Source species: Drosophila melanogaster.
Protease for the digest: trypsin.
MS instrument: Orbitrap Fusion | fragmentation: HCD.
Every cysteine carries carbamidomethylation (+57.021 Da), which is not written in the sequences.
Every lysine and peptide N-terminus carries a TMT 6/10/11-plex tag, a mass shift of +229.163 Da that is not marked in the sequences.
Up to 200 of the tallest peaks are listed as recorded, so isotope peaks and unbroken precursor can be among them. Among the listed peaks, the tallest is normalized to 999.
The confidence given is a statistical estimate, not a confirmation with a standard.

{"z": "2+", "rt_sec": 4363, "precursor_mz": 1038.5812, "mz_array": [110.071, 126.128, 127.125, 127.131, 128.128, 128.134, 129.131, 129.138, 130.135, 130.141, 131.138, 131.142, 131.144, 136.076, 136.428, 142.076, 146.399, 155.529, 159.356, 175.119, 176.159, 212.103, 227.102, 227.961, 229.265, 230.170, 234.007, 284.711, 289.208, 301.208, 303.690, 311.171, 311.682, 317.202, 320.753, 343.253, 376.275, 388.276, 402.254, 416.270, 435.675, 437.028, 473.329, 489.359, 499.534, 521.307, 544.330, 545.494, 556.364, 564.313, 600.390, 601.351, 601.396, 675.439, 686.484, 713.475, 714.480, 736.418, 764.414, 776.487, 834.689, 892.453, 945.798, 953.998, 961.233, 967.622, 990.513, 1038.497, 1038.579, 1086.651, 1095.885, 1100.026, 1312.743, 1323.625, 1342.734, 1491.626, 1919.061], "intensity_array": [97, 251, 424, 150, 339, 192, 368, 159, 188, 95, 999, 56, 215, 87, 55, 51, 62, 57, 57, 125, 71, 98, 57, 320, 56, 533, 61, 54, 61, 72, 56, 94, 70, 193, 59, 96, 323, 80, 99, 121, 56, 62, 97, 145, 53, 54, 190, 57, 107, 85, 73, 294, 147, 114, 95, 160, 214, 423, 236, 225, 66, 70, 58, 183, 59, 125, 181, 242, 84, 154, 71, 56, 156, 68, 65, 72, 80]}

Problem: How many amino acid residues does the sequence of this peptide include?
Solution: Residues: 14.

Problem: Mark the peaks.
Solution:
| m/z | ion |
|---|---|
| 376.275 | y1 +K |
| 489.359 | y2 +I |
| 675.439 | y3 +W |
| 776.487 | y4 +T |
| 1086.651 | y7 +PNV |
| 1312.743 | y9 +PE |
| 317.202 | b1 +S |
| 416.270 | b2 +V |
| 544.330 | b3 +Q |
| 601.351 | b4 +G |
| 764.414 | b5 +Y |
| 990.513 | b7 +PE |
| 289.208 | a1 |
| 388.276 | a2 |
| 736.418 | a5 |
| 1038.579 | prec++ |
| 311.171 | internal-PNV |
| 136.076 | imm(Y) |
| 230.170 | tag ion |
| 126.128 | reporter |
| 127.125 | reporter |
| 127.131 | reporter |
| 128.128 | reporter |
| 128.134 | reporter |
| 129.131 | reporter |
| 129.138 | reporter |
| 130.135 | reporter |
| 130.141 | reporter |
| 131.138 | reporter |
| 131.142 | reporter |
| 131.144 | reporter |

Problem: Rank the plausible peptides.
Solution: {"SVQGYPEPNVTWIK": "99%"}

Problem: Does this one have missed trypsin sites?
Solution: No missed sites.